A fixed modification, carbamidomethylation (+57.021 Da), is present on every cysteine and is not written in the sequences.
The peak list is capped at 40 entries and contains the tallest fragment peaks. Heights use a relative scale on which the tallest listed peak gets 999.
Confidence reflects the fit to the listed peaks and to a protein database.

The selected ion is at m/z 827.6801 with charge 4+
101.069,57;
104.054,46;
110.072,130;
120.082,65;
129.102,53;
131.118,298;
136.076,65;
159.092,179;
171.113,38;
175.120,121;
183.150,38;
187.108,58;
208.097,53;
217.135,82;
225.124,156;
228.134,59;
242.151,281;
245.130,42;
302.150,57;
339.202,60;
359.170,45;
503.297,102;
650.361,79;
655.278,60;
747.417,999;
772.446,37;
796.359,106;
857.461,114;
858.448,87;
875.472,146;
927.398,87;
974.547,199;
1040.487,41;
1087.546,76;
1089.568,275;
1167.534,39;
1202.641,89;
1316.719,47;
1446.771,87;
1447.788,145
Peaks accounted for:
175.12: y1
772.45: y7
1087.55: y10
359.17: b3
104.05: M immonium
159.09: W immonium
ID: TAWLNVPLQLENQQVIGANMGEEGINQGKR [low, 60%]; something else [low, 40%]
Precursor neutral mass: 3306.691 Da
Probably co-isolated: LQTGGTDNHLMLIDVQPFGLTGR, charge 3, m/z 828.43; its peaks: b2 242.15, y5 503.30, y6 650.36, y7 747.42, y8 875.47, y9 974.55, y10 1089.57, y13 1446.77

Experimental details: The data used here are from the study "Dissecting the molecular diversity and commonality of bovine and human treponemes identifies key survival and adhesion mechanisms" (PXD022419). The sample: material: cell pellet. Enzyme: trypsin. What were the spectra measured on? Q Exactive.